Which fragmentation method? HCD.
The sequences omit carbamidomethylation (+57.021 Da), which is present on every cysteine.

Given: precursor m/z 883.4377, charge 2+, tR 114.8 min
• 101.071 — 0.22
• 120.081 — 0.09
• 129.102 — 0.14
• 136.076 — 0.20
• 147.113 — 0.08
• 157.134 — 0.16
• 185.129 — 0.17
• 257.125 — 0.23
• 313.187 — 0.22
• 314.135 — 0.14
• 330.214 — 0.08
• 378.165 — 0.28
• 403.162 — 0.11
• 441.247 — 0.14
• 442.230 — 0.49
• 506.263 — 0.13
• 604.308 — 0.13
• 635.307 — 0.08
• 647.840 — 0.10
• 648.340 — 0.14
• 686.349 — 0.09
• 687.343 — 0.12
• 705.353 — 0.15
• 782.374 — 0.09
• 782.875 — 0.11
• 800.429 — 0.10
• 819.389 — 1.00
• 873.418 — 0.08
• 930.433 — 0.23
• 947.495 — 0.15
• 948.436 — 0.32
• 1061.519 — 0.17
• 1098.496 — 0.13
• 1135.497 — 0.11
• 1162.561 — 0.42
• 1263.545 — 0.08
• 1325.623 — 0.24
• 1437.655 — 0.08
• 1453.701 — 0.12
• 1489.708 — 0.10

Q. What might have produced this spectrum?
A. ALQQYTLEPSEKPFD (prob. 0.99)

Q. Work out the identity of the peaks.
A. 819.389: y(7) | 442.230: int. PSEK | 1162.561: y(10) | 948.436: y(8) | 378.165: y(3) | 1325.623: y(11) | 257.125: int. QQ | 930.433: y(8)-H2O | 101.071: imm. Q | 313.187: b(3) | 136.076: imm. Y | 1061.519: y(9) | 185.129: b(2) | 157.134: a(2) | 947.495: b(8) | 705.353: b(6) | 314.135: int. EPS | 441.247: b(4) | 604.308: b(5) | 506.263: y(4) | 1453.701: y(12) | 687.343: b(6)-H2O | 782.875: y(13)-NH3++ | 800.429: b(7)-H2O | 686.349: b(12)-NH3++ | 782.374: y(13)-H2O++ | 120.081: imm. F | 635.307: y(5)

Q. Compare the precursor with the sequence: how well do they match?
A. Since the calculated m/z is 883.4358, the error works out to +2.2 ppm.

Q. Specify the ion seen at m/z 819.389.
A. Assignment for m/z 819.389: y(7), i.e. the last 7 residues (PSEKPFD), charge 1+.

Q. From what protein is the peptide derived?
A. Coatomer subunit gamma-1 (COPG1, Q9Y678), residues 561 to 575.

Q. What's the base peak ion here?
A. The ion y(7) accounts for m/z 819.389: the last 7 residues (PSEKPFD), charge 1+.